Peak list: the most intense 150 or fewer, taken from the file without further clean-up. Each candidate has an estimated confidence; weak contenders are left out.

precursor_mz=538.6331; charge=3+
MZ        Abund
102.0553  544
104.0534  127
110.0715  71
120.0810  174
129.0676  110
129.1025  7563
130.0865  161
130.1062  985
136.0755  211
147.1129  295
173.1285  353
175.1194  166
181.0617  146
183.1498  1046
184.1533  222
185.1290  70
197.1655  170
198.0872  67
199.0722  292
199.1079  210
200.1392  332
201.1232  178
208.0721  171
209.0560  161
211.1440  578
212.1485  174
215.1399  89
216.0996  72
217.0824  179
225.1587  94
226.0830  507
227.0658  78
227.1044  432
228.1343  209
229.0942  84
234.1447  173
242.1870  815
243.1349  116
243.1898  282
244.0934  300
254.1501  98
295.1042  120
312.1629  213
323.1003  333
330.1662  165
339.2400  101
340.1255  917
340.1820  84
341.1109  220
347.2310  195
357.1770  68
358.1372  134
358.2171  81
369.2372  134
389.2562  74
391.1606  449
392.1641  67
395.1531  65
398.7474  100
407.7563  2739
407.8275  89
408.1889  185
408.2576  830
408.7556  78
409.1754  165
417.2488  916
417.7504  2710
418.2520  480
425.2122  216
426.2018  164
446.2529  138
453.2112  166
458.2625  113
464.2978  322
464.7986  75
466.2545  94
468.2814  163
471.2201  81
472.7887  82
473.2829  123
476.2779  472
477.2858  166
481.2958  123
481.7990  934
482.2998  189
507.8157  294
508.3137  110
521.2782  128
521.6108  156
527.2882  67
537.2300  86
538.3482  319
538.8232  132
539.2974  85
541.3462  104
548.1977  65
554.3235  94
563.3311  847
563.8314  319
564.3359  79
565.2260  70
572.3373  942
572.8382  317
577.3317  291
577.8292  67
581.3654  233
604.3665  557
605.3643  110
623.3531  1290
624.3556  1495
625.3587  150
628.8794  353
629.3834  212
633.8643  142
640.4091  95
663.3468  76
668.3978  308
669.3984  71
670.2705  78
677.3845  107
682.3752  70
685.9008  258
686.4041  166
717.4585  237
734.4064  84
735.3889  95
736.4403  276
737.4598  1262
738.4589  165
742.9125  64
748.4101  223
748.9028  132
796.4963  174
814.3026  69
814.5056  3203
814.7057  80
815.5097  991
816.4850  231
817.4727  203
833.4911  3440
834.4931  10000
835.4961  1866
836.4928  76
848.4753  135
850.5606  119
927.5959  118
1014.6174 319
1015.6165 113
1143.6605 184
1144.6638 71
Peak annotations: 147.1129 (y1 +K) | 234.1447 (y2 +S) | 347.2310 (y3 +L) | 476.2779 (y4 +E) | 604.3665 (y5 +K) | 717.4585 (y6 +I) | 814.5056 (y7 +P) | 407.7563 (y7(2+)) | 927.5959 (y8 +I) | 464.2978 (y8(2+)) | 1014.6174 (y9 +S) | 507.8157 (y9(2+)) | 1143.6605 (y10 +E) | 572.3373 (y10(2+)) | 628.8794 (y11(2+) +L) | 685.9008 (y12(2+) +N) | 742.9125 (y13(2+) +N) | 244.0934 (b2 +EN) | 358.1372 (b3 +N) | 471.2201 (b4 +L) | 129.1025 (y1-18) | 130.0865 (y1-17) | 458.2625 (y4-18) | 796.4963 (y7-18) | 398.7474 (y7-18(2+)) | 563.3311 (y10-18(2+)) | 677.3845 (y12-17(2+)) | 734.4064 (y13-17(2+)) | 226.0830 (b2-18) | 227.0658 (b2-17) | 340.1255 (b3-18) | 341.1109 (b3-17) | 453.2112 (b4-18) | 670.2705 (b6-17) | 102.0553 (a1) | 216.0996 (a2) | 330.1662 (int(LES)) | 339.2400 (int(PIK)) | 357.1770 (int(NLE)) | 468.2814 (int(PIKE)) | 581.3654 (int(PIKEL)) | 668.3978 (int(PIKELS)) | 130.1062 (y1-18 13C) | 408.2576 (y7(2+) 13C) | 408.7556 (y7(2+) 13C2) | 464.7986 (y8(2+) 13C) | 477.2858 (y4 13C) | 508.3137 (y9(2+) 13C) | 563.8314 (y10-18(2+) 13C) | 564.3359 (y10-18(2+) 13C2) | 572.8382 (y10(2+) 13C) | 605.3643 (y5 13C) | 629.3834 (y11(2+) 13C) | 669.3984 (int(PIKELS) 13C) | 686.4041 (y12(2+) 13C) | 815.5097 (y7 13C) | 1015.6165 (y9 13C) | 1144.6638 (y10 13C)
Best candidate: ENNLESIPIKELSK 0.99
Intensity explained: 42%
Protein: Phenylalanine--tRNA ligase alpha subunit (pheS, Q6LX56)
Protein positions: 84-97
Precursor neutral mass: 1612.877 Da
Residues whose order the peaks leave open: none

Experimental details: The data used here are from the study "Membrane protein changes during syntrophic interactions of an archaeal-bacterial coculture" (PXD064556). Species in the dataset: Nitratidesulfovibrio vulgaris str. Hildenborough and Methanococcus maripaludis S2. Experimental condition: treatment: monoculture; material: whole cells; medium: CCMA medium, anaerobic, 37 °C; time: stationary phase. Cleaved with trypsin. Setup: Orbitrap Exploris 480, HCD.